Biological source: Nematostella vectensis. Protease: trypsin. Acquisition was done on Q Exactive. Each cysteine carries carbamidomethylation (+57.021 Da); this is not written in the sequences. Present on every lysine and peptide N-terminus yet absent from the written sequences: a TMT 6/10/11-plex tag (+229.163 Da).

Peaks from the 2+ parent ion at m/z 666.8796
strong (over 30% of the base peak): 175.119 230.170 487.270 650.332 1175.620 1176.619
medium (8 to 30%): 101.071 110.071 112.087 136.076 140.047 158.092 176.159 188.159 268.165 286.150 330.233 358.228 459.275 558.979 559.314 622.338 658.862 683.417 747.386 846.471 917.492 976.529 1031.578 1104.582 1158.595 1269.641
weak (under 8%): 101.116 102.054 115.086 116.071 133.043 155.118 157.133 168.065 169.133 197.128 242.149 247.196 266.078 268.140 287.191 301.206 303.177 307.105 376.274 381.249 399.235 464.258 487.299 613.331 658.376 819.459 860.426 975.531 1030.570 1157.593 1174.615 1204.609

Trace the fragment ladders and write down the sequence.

Neutral precursor mass: 1331.745 Da, from m/z 666.8796 at charge 2+.

In the y series, reading runs from the C-terminus and begins at water plus a proton (19.018):
y1 175.119: +156.101 = R
y2 303.177: +128.058 = Q
y4 487.299: +184.122 = a gap (could be A + L/I, in either order)
y6 683.417: +196.118 = a gap (could be P + V, in either order)
y8 975.531: +292.114 = a gap (could be E + Y, in either order)
Subtract the last y ion from the whole peptide (MH+): 357.22 = Q with the terminal +229.16

Take a proton (1.007) as the start and read the b series from the N-terminus:
b1 358.228: +357.221 = Q with the terminal +229.16
b2 487.270: +129.042 = E
b3 650.332: +163.062 = Y
b4 747.386: +97.054 = P
b6 917.492: +170.106 = a gap (could be A + V, or G + L/I, in either order)
b7 1030.570: +113.078 = L/I
Step from the last b ion to MH+ less water: 284.17 = a gap (could be Q + R, in either order)

The complement of y 487.299 lies 99.07 from b 747.386: V
The complement of y 487.299 lies 71.03 from b 917.492: A

Result: QEYPVALQR, 1331.740 Da (calculated). These steps cannot tell L from I.

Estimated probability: 99%
Matched peaks: 175.119 is y1, 230.170 is cleaved tag, 650.332 is b3, 487.270 is b2, 358.228 is b1, 330.233 is a1, 917.492 is b6, 683.417 is y6, 286.150 is y2-NH3, 158.092 is y1-NH3, 747.386 is b4, 112.087 is R-NH3 immonium, 101.071 is Q immonium, 268.165 is int PVA, 136.076 is Y immonium, 459.275 is a2, 622.338 is a3, 975.531 is y8, 102.054 is E immonium, 381.249 is int PVAL, 303.177 is y2, 487.299 is y4, 1030.570 is b7, 399.235 is y3-NH3